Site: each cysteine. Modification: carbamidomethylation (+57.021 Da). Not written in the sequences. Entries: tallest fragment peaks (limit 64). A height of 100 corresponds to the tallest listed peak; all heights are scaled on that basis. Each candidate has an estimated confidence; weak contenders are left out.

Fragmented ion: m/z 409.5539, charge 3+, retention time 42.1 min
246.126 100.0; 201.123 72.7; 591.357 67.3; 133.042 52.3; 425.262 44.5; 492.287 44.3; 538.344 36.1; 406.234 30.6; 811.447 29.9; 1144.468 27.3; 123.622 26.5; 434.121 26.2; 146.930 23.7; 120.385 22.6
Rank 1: CLAACLLHIR
Conf.: very likely
Not ruled out: none found
Mods: only the fixed ones; Monoisotopic mass: 1225.6424 Da; Error: -2.0 ppm; Matched intensity: 49%; Backbone bonds with an ion: 3 of 9; Organism: Caenorhabditis elegans; Measured neutral mass: 1225.640 Da; Stretches of unproven order: C1-A4, C5-L6, H8-R10
Assignments: a1 = 133.042 | a2 = 246.126 | y6++ = 406.234 | y3 = 425.262 | y4 = 538.344 | y6 = 811.447

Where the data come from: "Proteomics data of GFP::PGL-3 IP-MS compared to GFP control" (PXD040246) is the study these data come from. This one is from Caenorhabditis elegans. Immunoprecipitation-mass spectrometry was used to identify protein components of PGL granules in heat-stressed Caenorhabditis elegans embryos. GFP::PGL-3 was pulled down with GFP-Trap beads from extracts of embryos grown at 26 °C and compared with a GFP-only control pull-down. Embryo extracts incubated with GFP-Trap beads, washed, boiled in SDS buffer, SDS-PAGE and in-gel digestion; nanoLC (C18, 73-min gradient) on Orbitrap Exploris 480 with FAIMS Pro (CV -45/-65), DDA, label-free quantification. The sample: material: embryos; treatment: heat stress (26 °C); extract: GFP-Trap immunoprecipitation. Digestion was done with trypsin. MS/MS on Orbitrap Exploris 480, fragmentation by HCD.